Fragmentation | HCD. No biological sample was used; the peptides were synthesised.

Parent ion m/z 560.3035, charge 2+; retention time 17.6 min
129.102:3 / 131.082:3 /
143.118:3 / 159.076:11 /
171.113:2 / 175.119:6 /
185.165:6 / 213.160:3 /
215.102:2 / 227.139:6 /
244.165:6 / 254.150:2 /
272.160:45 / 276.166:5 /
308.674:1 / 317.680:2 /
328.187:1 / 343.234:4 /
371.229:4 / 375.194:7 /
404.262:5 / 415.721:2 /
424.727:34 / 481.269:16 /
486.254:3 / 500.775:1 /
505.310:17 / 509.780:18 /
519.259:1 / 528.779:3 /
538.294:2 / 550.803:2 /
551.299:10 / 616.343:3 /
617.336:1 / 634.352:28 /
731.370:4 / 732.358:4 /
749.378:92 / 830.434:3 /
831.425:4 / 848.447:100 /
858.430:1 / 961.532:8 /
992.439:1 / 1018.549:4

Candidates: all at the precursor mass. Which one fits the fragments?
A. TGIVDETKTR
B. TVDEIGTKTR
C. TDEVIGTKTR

Answer: A (TGIVDETKTR).

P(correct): 99%
Ion assignments:
  175.119 y1 +R
  276.166 y2 +T
  404.262 y3 +K
  505.310 y4 +T
  634.352 y5 +E
  317.680 y5²⁺
  749.378 y6 +D
  375.194 y6²⁺
  848.447 y7 +V
  424.727 y7²⁺
  961.532 y8 +I
  481.269 y8²⁺
  1018.549 y9 +G
  509.780 y9²⁺
  159.076 b2 +TG
  272.160 b3 +I
  371.229 b4 +V
  486.254 b5 +D
  616.343 y5-H2O
  308.674 y5-H2O²⁺
  731.370 y6-H2O
  732.358 y6-NH3
  830.434 y7-H2O
  831.425 y7-NH3
  415.721 y7-H2O²⁺
  500.775 y9-H2O²⁺
  254.150 b3-H2O
  131.082 a2
  244.165 a3
  343.234 a4
  551.299 parent-H2O²⁺
  143.118 int(GI-CO)
  171.113 int(GI)
  185.165 int(IV-CO)
  213.160 int(IV)
  215.102 int(VD)
  328.187 int(IVD)